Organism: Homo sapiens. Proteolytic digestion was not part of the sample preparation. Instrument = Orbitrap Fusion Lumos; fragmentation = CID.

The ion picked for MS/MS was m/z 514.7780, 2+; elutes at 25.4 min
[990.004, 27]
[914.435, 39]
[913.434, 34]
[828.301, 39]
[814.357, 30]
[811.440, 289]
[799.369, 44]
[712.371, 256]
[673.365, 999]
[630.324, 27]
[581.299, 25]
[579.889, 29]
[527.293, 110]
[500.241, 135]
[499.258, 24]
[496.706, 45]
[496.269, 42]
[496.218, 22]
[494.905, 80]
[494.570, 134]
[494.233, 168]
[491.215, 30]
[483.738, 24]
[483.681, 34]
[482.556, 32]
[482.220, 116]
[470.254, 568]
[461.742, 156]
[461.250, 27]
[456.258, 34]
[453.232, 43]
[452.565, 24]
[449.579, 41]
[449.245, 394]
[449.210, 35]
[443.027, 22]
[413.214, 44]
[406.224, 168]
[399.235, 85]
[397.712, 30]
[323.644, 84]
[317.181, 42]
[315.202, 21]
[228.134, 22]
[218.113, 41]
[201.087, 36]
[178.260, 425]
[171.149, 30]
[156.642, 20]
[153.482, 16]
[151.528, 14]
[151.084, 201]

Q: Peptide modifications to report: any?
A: No modification to report.

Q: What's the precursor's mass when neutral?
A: 1027.541 Da, obtained as 2 × (m/z − 1.00728).

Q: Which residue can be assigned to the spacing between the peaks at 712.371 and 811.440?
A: Delta = 99.069; match: valine (V) (residue mass 99.068).

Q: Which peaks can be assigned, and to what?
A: y_2 = 218.113; y_3 = 317.181; y_6 = 630.324; b_3 = 399.235; b_4 = 527.293; b_6 = 712.371; b_7 = 811.440; b_7++ = 406.224; b_8++ = 470.254; y_2-NH3 = 201.087; b_7-NH3++ = 397.712; b_8-H2O++ = 461.250; b_8-NH3++ = 461.742; internal-QGQV = 413.214

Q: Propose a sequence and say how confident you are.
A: REIQGQVQA, probability 0.99

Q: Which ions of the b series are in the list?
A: b3, b4, b6, b7 and b8.